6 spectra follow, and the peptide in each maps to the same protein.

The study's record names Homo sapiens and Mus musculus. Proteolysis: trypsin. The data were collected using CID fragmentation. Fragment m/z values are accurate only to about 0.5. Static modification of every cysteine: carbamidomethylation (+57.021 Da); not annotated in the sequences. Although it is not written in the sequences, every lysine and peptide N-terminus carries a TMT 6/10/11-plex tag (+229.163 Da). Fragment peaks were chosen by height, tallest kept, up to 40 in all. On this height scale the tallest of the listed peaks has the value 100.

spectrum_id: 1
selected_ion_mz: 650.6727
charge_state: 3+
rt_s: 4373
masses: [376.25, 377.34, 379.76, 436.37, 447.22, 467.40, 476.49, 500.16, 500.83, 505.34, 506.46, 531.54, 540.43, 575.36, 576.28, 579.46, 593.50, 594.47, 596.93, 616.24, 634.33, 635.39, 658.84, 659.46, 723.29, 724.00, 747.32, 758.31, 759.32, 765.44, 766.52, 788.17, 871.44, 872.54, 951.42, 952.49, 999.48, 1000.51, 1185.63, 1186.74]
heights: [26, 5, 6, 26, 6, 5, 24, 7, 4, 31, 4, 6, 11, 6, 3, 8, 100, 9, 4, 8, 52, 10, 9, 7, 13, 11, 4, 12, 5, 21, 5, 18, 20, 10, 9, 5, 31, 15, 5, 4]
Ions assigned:
376.25 → y1 +K
505.34 → y2 +E
634.33 → y3 +E
765.44 → y4 +M
951.42 → y5 +W
476.49 → y5^2
540.43 → y6^2 +Q
596.93 → y7^2 +I
758.31 → b5
871.44 → b6 +I
436.37 → b6^2
999.48 → b7 +Q
500.16 → b7^2
1185.63 → b8 +W
593.50 → b8^2
658.84 → b9^2 +M
723.29 → b10^2 +E
788.17 → b11^2 +E
616.24 → y3-18
747.32 → y4-18
377.34 → y1 iso1
506.46 → y2 iso1
635.39 → y3 iso1
759.32 → b5 iso1
766.52 → y4 iso1
872.54 → b6 iso1
952.49 → y5 iso1
1000.51 → b7 iso1
1186.74 → b8 iso1
Peptide: DVNEAIQWMEEK (prob. 0.99)

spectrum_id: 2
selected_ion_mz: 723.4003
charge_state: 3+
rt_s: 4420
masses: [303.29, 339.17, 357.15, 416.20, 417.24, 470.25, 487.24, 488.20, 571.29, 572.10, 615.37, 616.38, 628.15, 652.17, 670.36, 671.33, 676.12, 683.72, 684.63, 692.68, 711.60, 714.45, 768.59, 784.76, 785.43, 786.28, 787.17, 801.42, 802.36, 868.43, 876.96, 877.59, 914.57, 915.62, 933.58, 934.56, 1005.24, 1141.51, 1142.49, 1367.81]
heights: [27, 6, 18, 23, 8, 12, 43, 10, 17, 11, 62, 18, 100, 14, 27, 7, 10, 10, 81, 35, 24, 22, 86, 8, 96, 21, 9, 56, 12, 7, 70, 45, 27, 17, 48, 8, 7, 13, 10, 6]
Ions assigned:
303.29 → y2 +QR
416.20 → y3 +L
487.24 → y4 +A
615.37 → y5 +Q
714.45 → y6 +V
801.42 → y7 +S
914.57 → y8 +L
692.68 → y13^2
670.36 → b5
1141.51 → b10
571.29 → b10^2
628.15 → b11^2 +L
1367.81 → b12 +L
684.63 → b12^2
876.96 → b16^2
933.58 → b17^2 +L
768.59 → b14-18^2
470.25 → y4-17 or b8^2
785.43 → b6 or y15^2
417.24 → y3 iso1
488.20 → y4 iso1
616.38 → y5 iso1
671.33 → b5 iso1
802.36 → y7 iso1
915.62 → y8 iso1
1142.49 → b10 iso1
Peptide: ALNAADPGSDLLSVQALQR (prob. 0.99)

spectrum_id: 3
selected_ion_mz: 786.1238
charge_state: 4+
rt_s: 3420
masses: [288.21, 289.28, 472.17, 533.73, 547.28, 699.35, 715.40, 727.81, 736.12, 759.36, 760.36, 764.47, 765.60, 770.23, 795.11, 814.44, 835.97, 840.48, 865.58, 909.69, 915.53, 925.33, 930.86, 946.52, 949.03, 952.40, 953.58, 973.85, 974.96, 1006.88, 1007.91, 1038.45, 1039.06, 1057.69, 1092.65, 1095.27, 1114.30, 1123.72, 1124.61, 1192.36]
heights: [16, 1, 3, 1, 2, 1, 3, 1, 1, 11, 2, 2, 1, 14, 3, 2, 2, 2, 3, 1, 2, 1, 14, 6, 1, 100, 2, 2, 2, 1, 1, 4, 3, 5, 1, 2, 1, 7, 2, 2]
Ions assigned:
288.21 → y2 +IR
547.28 → y5 +SGD
759.36 → y7 +PD
1057.69 → y19^2
472.17 → b2 +QN
814.44 → b5 +QVD
1038.45 → b16^2
1095.27 → b17^2 +I
1123.72 → b18^2 +G
1192.36 → b19^2 +H
795.11 → b19^3
952.40 → b24^3
760.36 → y7 iso1
Peptide: QNQVDTLTDM[Oxidation]AAHFEEIGHPDSGDIR (prob. 0.99)

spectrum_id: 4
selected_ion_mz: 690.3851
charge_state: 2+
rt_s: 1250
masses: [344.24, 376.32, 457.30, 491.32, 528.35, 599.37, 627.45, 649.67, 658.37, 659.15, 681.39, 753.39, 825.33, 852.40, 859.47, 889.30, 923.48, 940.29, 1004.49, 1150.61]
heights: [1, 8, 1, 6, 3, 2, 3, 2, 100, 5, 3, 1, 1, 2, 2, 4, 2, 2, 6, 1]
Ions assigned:
376.32 → y1 +K
491.32 → y2 +D
753.39 → y4 +M[Oxidation]D
852.40 → y5 +V
923.48 → y6 +A
344.24 → b1 +N
457.30 → b2 +L
528.35 → b3 +A
627.45 → b4 +V
1004.49 → b7 +M[Oxidation]DD
681.39 → parent-18^2
Peptide: NLAVM[Oxidation]DDK (prob. 0.99)

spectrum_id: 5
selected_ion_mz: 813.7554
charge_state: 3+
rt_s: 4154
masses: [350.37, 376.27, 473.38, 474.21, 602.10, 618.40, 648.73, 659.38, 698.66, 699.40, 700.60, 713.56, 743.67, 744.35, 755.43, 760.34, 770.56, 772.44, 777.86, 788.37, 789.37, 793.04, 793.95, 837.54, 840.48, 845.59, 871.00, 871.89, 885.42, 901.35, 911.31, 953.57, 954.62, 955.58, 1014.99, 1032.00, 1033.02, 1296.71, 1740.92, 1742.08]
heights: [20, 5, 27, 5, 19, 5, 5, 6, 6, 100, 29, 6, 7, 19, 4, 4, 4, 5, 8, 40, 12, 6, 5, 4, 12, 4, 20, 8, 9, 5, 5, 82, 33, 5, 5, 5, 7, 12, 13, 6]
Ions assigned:
376.27 → y1 +K
473.38 → y2 +P
699.40 → y4 +PE
350.37 → y4^2
885.42 → y6 +GE
744.35 → y11^2
840.48 → b5
953.57 → b6 +L
1296.71 → b9 +PM[Oxidation]V
648.73 → b9^2
713.56 → b10^2 +E
777.86 → b11^2 +E
1740.92 → b13 +GE
871.00 → b13^2
659.38 → b4-18
474.21 → y2 iso1
700.60 → y4 iso1
954.62 → b6 iso1
1742.08 → b13 iso1
Peptide: GLNYYLPM[Oxidation]VEEGEPEPK (prob. 0.99)

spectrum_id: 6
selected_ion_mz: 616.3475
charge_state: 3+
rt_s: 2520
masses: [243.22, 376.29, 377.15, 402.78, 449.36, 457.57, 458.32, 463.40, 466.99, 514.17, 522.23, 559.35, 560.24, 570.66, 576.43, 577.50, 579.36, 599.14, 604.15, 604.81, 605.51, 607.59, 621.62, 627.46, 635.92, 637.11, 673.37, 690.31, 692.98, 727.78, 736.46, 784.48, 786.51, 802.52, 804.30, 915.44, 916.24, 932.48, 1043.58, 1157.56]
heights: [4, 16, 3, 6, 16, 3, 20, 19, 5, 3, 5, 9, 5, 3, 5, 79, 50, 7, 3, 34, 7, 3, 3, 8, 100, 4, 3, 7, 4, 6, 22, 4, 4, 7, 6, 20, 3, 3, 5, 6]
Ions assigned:
376.29 → y1 +K
463.40 → y2 +S
577.50 → y3 +N
690.31 → y4 +I
804.30 → y5 +N
402.78 → y5^2
932.48 → y6 +Q
466.99 → y6^2
802.52 → b5
915.44 → b6 +L
1043.58 → b7 +Q
522.23 → b7^2
1157.56 → b8 +N
579.36 → b8^2
635.92 → b9^2 +I
692.98 → b10^2 +N
786.51 → y5-18
784.48 → b5-18
449.36 → b6-18^2
559.35 → a3 or y3-18
377.15 → y1 iso1
916.24 → b6 iso1
Peptide: EIDNTLQNINSK (prob. 0.99)

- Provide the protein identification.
  Spectrin alpha chain, erythrocytic 1 (Spta1, P08032, Mus musculus).